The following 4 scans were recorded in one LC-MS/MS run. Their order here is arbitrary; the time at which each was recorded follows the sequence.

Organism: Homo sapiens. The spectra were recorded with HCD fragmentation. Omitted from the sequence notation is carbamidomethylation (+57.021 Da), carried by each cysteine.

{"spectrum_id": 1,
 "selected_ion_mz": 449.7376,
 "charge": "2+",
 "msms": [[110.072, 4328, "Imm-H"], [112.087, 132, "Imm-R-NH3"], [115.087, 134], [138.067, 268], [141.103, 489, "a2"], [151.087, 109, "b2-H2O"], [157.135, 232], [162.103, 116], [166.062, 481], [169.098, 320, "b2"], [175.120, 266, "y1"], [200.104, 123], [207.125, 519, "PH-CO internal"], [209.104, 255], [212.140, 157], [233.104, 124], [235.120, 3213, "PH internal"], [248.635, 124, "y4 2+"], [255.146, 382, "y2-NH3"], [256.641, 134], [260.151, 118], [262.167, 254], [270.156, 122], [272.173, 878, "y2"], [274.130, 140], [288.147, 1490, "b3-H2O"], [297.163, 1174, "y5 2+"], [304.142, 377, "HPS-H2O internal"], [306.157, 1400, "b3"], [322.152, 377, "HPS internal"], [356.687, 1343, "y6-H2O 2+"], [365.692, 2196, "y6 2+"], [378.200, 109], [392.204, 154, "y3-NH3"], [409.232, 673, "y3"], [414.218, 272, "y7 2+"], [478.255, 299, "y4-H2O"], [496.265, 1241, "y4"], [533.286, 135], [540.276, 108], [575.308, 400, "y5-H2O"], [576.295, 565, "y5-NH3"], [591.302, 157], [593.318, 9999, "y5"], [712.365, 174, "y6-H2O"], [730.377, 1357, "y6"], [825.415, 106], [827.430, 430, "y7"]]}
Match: APHPSHPR (very strong, 99%)
RT (min): 23.1

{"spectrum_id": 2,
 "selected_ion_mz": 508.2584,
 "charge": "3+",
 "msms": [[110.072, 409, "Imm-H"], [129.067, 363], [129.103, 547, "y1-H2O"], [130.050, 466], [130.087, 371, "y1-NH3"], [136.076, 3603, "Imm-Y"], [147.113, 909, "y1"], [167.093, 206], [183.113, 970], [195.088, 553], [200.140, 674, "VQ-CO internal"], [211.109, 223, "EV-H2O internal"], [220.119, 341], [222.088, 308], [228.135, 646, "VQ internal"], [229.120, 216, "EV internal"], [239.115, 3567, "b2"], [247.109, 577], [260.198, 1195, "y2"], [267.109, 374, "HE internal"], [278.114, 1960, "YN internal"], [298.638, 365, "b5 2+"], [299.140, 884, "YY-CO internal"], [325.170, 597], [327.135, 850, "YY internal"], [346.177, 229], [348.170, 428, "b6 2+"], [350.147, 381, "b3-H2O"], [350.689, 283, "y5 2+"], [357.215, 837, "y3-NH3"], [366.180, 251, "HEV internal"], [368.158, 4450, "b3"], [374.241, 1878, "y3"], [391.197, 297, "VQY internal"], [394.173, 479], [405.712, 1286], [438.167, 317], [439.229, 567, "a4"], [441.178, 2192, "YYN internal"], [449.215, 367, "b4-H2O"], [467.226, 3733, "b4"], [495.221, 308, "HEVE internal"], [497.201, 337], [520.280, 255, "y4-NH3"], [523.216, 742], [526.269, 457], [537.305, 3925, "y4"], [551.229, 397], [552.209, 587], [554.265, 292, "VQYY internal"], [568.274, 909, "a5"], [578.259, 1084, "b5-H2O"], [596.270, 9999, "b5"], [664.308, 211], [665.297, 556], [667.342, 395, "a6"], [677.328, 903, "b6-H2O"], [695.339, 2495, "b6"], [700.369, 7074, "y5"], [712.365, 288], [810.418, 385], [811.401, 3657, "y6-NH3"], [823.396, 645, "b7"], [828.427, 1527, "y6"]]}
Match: THEVEVQYYNIK (very strong, 99%)
RT (min): 37.5

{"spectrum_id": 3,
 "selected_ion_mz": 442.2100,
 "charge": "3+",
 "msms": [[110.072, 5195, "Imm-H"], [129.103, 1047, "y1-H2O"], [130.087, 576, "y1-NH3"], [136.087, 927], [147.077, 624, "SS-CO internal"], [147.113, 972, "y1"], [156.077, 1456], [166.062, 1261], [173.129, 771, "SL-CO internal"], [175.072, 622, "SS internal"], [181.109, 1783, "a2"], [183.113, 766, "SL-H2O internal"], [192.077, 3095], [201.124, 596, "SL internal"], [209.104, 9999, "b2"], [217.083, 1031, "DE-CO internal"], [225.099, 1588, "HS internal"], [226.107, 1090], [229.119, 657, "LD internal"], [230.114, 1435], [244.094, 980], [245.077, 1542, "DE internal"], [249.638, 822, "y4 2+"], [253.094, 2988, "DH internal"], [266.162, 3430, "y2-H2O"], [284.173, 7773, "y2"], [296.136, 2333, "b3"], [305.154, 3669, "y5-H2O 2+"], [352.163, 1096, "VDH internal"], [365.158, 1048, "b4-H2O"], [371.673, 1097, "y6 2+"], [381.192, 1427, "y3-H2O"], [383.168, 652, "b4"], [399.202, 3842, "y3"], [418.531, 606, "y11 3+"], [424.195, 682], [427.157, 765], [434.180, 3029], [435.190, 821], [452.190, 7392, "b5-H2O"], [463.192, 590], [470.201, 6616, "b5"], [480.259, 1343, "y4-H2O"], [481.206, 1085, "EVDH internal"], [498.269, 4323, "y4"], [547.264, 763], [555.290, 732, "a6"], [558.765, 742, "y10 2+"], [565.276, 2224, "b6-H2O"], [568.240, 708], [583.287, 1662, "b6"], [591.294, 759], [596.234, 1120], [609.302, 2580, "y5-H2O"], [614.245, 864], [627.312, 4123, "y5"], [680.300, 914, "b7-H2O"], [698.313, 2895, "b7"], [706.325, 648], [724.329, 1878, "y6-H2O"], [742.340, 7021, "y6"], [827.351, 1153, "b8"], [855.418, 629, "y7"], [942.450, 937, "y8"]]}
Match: AHSSSLDEVDHK (very strong, 99%)
RT (min): 23.9

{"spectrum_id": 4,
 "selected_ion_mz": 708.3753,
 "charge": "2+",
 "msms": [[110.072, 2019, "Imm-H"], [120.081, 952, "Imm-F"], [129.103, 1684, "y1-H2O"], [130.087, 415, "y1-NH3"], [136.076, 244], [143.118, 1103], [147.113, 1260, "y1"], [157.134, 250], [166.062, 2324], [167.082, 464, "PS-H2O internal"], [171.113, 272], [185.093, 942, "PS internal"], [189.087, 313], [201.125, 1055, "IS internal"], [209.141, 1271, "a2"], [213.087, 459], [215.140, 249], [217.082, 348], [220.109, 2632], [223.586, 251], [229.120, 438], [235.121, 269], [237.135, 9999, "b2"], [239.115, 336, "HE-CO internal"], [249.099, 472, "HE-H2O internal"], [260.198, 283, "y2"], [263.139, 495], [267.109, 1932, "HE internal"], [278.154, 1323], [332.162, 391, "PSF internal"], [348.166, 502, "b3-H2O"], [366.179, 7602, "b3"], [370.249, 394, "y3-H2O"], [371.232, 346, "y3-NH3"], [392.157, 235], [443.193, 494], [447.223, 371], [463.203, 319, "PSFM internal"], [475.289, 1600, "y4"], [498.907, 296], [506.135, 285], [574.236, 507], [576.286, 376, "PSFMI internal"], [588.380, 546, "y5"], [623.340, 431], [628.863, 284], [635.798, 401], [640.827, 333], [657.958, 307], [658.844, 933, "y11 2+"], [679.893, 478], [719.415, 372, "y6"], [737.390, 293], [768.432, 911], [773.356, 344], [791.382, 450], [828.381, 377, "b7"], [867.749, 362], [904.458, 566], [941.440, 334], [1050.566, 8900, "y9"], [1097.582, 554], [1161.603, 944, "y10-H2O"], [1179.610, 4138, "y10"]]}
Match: VHEPSFMISQLK (very strong, 99%)
RT (min): 50.3